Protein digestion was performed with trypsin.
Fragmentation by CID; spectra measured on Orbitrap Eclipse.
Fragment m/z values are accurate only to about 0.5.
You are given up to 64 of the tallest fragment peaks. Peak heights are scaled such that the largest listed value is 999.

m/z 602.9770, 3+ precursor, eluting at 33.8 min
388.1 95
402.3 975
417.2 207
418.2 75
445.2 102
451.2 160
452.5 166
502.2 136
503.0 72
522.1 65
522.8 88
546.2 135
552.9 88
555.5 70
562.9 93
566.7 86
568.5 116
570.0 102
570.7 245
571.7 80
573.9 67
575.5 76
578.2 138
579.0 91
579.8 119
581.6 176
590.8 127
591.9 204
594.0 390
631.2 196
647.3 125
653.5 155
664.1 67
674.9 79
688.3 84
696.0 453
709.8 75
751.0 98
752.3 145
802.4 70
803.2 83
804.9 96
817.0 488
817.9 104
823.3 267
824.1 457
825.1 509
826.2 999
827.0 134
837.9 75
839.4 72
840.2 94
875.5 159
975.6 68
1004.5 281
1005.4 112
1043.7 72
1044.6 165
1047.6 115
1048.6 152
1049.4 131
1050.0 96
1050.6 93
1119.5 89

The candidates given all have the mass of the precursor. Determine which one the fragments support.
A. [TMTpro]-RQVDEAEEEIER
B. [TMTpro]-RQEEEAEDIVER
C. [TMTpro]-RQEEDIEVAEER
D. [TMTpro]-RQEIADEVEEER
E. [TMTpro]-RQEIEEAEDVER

Answer A: [TMTpro]-RQVDEAEEEIER.

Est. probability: 0.99
Marked peaks:
b4++ 402.3
b11++ 817.0
b9++ 696.0
y8 1004.5
y3 417.2
b8++ 631.2
y7 875.5
b10++ 752.3
y4 546.2
y8 isotope 1005.4
y9 1119.5
b7++ 566.7
b3 688.3
y3 isotope 418.2